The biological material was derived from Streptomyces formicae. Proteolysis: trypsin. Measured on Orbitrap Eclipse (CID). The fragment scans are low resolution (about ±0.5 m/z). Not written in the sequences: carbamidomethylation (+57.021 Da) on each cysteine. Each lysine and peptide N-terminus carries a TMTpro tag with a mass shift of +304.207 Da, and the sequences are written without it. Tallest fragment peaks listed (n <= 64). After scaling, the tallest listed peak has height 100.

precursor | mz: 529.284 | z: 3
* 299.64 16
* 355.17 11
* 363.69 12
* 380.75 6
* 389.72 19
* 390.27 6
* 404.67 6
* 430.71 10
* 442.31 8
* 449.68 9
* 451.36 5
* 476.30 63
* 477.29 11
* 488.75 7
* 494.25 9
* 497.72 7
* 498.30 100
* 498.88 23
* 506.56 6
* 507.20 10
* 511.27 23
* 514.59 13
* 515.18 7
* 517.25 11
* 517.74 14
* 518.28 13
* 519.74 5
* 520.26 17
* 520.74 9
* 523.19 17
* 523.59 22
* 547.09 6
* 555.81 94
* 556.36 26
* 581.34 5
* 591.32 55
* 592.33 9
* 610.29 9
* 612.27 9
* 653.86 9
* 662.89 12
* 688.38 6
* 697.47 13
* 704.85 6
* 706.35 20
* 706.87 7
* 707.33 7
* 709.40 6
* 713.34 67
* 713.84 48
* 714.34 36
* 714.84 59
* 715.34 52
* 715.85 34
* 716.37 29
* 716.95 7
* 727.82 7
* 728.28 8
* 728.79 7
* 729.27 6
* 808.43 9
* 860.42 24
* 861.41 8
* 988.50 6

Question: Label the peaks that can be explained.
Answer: {"476.30": "y4", "591.32": "y5 +D", "860.42": "y8 +PGD", "430.71": "y8++", "988.50": "y9 +Q", "442.31": "b1 +H", "299.64": "b2++ +R", "363.69": "b3++ +Q", "498.30": "b6++ +PGD", "555.81": "b7++ +D", "612.27": "b8++ +I", "662.89": "b9++ +T", "688.38": "y6-H2O", "581.34": "b2-NH3", "709.40": "b3-NH3", "653.86": "b9-H2O++", "697.47": "b10-H2O++", "706.35": "y6 or b10++", "523.59": "p-H2O+++", "477.29": "y4 13C", "592.33": "y5 13C", "861.41": "y8 13C"}

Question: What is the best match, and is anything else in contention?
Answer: HRQPGDDITSR (0.99)

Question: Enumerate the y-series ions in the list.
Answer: y4, y5, y8 and y9.

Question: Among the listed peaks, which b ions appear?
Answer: b1, b2, b3, b6, b7, b8 and b9.

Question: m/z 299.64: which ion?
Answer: Identity of m/z 299.64: b2++ - the first 2 residues (HR), charge 2+.

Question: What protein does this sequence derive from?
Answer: Cytochrome P450 monooxygenase (KY5_8071c, A0A291QN04), residues 206 to 216.